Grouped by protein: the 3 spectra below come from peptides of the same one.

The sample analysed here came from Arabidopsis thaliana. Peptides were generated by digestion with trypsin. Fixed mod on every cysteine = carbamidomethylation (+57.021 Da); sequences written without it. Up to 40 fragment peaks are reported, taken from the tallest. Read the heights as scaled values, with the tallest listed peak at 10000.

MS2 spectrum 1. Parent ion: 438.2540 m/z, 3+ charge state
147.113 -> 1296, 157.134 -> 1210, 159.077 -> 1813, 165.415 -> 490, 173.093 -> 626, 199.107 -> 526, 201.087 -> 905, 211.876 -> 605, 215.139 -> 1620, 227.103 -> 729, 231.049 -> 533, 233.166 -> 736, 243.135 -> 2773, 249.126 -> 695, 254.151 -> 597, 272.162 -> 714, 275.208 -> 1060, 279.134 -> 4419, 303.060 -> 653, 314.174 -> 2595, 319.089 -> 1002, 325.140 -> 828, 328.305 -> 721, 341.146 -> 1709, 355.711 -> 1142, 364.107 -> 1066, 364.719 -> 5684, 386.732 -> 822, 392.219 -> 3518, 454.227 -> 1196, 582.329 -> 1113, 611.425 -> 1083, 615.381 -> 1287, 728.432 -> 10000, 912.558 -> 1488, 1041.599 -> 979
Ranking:
#1 SAIEALPENLKK: 99%
Assigned peaks:
147.11: y_1
159.08: b_2
173.09: int(EA-CO)
199.11: int(PE-CO)
201.09: int(EA)
215.14: int(IE-CO)
227.10: int(PE)
243.14: int(IE)
254.15: b_3-H2O
272.16: b_3
275.21: y_2
314.17: int(AIE)
341.15: int(PEN)
355.71: y_6-H2O(2+)
364.72: y_6(2+)
454.23: b_5-H2O
582.33: int(PENLK)
728.43: y_6
912.56: y_8
1041.60: y_9

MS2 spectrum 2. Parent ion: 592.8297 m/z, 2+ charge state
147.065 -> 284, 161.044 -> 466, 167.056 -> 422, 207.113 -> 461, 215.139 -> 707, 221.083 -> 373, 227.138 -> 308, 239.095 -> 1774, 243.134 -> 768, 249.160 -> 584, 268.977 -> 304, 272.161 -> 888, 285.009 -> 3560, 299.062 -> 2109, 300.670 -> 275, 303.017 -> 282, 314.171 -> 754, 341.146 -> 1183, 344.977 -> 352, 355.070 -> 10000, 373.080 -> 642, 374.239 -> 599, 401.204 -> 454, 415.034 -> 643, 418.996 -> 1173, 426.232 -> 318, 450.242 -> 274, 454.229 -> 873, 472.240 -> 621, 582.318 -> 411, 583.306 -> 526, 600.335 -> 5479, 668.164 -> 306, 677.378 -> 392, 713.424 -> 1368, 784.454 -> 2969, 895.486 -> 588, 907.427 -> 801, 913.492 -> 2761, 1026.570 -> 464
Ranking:
#1 SAIEALPENLK: 99%
Assigned peaks:
272.16: b_3
300.67: y_5(2+)
314.17: int(AIE)
341.15: int(PEN)
374.24: y_3
401.20: b_4
454.23: b_5-H2O
472.24: b_5
582.32: y_5-H2O
583.31: y_5-NH3
600.34: y_5
713.42: y_6
784.45: y_7
895.49: y_8-H2O
913.49: y_8
1026.57: y_9

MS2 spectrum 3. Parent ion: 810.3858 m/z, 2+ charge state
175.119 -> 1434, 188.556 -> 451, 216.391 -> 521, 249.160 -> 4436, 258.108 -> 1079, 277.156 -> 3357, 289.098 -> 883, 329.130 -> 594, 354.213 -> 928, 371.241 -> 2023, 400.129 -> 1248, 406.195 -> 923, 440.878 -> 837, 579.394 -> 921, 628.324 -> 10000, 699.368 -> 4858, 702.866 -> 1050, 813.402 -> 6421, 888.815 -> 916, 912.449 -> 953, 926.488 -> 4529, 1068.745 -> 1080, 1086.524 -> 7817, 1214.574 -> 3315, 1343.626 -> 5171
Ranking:
#1 LYEQCLNAPCPVR: 99%
Assigned peaks:
175.12: y_1
249.16: a_2
258.11: int(EQ)
277.16: b_2
289.10: int(QC)
329.13: int(APC)
354.21: y_3-NH3
371.24: y_3
406.20: b_3
628.32: y_5
699.37: y_6
813.40: y_7
926.49: y_8
1086.52: y_9
1214.57: y_10
1343.63: y_11

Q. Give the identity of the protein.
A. (thale cress) hypothetical protein (At4g05400, A0A384LFU6).

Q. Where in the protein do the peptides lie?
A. LYEQCLNAPCPVR (77-89), SAIEALPENLK (195-205), SAIEALPENLKK (195-206).

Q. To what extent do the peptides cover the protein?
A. The coverage comes to 25 of 250 residues, or 10%.